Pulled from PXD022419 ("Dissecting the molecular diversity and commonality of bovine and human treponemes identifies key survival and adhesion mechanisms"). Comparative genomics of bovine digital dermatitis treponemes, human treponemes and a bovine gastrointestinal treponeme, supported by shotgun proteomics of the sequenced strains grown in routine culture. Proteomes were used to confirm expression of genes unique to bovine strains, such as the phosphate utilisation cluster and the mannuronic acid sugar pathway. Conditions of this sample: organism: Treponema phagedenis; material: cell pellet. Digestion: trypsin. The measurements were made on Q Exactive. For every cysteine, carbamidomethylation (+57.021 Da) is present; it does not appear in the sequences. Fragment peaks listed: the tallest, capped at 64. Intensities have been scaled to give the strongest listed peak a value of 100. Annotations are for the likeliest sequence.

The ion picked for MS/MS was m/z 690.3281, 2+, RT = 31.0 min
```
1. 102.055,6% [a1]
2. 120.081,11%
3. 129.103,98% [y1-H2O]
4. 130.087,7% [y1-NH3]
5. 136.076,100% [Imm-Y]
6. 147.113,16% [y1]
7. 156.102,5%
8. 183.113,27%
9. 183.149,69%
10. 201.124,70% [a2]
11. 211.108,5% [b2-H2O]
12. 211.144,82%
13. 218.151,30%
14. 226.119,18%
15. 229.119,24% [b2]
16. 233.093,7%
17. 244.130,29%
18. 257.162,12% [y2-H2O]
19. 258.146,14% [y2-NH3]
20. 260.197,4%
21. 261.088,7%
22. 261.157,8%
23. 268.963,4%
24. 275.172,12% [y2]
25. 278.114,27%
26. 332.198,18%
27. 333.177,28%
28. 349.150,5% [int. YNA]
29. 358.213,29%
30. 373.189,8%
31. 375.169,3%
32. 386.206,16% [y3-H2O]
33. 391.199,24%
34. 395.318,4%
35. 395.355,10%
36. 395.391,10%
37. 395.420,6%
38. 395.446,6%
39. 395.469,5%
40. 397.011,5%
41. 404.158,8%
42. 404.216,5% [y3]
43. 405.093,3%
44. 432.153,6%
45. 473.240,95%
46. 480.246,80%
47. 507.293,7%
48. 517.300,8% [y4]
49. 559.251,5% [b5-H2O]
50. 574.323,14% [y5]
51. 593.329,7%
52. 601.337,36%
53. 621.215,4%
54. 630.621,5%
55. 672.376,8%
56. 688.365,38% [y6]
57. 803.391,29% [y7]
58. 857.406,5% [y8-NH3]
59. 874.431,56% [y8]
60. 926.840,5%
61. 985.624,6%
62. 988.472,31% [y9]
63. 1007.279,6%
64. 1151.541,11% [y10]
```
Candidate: EVYNADNGLEQK
Estimated confidence: high, 99%
Runners-up: none
PTMs: none
Cleavages seen: 10 of 11
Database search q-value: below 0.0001
Residues whose order the peaks leave open: E1-V2